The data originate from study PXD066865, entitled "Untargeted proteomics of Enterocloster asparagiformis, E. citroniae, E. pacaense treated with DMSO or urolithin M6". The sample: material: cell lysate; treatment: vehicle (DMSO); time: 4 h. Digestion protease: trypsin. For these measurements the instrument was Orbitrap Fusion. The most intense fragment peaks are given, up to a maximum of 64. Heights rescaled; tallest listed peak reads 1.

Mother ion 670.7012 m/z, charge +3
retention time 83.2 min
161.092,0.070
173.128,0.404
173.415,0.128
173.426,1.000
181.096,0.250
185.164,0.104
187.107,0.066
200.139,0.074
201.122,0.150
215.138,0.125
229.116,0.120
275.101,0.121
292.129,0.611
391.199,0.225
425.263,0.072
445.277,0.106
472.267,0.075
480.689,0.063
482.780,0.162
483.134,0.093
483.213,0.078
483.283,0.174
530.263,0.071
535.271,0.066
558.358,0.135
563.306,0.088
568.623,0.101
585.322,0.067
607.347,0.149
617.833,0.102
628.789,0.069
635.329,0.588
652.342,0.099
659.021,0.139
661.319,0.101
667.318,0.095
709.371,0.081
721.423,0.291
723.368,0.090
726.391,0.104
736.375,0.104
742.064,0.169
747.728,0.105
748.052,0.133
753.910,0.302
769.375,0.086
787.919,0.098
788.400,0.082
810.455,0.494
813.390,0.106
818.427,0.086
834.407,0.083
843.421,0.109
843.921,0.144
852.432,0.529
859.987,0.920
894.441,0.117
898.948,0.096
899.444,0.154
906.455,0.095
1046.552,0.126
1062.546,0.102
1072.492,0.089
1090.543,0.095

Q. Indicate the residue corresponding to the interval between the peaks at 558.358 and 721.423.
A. For a gap of 163.065, the match is tyrosine (Y), with residue mass 163.063.

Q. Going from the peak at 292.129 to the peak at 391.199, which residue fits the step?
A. Delta = 99.070; match: valine (V) (residue mass 99.068).

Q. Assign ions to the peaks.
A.
- y4, 445.277
- y5 +I, 558.358
- y6 +Y, 721.423
- y7(2+) +K, 425.263
- y8(2+) +D, 482.780
- y13(2+), 753.910
- y14(2+) +I, 810.455
- y15(2+) +V, 859.987
- b2 +YQ, 292.129
- b3 +V, 391.199
- b9, 1046.552
- y9-NH3, 1062.546
- y11-H2O(2+), 652.342
- b2-NH3, 275.101
- y8(2+) iso1, 483.283

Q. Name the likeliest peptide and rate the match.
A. YQVIGKEIDDKYIAQVK (99%)

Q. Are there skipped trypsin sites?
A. n = 2; after K6 and K11.

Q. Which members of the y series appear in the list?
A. y4, y5, y6, y7, y8, y13, y14 and y15.

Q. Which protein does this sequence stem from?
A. Phosphoglucomutase (ABID13_002388, A0A3E2VC02, Enterocloster citroniae), residues 199 to 215.